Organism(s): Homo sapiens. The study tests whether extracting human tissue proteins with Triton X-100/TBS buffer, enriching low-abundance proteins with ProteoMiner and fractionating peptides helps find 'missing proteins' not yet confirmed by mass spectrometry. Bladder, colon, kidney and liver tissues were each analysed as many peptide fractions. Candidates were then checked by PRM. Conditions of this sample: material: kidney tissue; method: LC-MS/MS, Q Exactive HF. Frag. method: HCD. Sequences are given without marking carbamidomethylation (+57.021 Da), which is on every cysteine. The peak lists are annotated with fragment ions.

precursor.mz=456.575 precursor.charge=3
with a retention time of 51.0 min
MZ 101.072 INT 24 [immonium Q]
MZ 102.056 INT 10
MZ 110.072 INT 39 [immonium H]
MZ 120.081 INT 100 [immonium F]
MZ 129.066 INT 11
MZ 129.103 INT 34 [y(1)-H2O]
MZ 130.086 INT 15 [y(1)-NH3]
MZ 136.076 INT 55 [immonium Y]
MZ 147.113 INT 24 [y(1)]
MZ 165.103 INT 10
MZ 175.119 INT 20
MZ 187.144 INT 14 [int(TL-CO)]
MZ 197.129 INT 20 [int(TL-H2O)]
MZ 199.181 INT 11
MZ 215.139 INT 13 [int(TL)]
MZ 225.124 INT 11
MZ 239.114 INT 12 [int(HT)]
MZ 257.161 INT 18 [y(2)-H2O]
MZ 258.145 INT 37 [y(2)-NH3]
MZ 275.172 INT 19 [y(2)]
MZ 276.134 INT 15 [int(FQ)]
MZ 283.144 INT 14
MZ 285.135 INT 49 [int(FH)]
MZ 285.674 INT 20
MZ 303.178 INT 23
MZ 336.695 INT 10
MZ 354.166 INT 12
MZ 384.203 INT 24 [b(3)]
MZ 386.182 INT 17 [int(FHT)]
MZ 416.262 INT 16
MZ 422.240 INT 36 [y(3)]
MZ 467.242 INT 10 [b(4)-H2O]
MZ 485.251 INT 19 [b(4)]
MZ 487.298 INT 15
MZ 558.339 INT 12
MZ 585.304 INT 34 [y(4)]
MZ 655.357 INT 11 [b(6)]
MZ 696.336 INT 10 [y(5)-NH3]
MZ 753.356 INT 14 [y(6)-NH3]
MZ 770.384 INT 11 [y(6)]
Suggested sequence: VFHTLGQYFQK
ID confidence: high, 99%
PTMs: none
Share of listed intensity explained: 78%
Protein match: Transmembrane glycoprotein NMB (GPNMB, Q14956)
Location: 176-186
Taxon: Homo sapiens
Stretches of unproven order: V1-H3